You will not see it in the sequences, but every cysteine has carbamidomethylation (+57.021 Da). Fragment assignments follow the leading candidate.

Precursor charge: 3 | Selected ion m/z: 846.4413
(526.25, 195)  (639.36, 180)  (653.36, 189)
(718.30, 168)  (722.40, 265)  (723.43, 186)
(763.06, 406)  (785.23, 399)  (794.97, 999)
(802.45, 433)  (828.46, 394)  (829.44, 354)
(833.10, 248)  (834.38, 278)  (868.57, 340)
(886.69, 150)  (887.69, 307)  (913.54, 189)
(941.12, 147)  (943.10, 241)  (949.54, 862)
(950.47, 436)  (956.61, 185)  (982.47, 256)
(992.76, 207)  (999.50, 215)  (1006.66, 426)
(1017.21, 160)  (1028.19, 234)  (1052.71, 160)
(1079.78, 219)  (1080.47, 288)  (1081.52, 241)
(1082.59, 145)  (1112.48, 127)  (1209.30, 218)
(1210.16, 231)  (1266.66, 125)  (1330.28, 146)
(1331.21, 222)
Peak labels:
y_4: 526.25
y_5 +L: 639.36
y_6 +Y: 802.45
y_7 +F: 949.54
y_8 +Y: 1112.48
y_15^2+: 943.10
y_16^2+ +L: 999.50
b_6: 653.36
b_9 +TDL: 982.47
b_14^2+: 794.97
b_15^2+ +F: 868.57
b_17^2+ +YL: 1006.66
b_18^2+ +F: 1080.47
b_16-H2O^2+: 941.12
y_7 13C: 950.47
Potential peptides: {"LANQLLTDLVDDNYFYLFDLK(+4.03)": "90%"}
Modifications: a SILAC label on K21; Theoretical neutral mass: 2536.3039 Da; Share of listed intensity explained: 48%; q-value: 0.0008

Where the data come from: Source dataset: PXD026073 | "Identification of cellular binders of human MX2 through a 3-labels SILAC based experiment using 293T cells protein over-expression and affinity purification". Sample species: Homo sapiens. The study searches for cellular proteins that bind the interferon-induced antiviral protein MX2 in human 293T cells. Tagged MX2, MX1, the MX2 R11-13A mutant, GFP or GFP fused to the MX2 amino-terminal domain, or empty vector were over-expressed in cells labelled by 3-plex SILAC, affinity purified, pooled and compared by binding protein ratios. Sample details: strain: 293T; material: cell lysate; extract: streptavidin affinity purification. The peptides result from digestion with trypsin. Instrument used: LTQ Orbitrap Velos. Fragment m/z values are accurate only to about 0.5.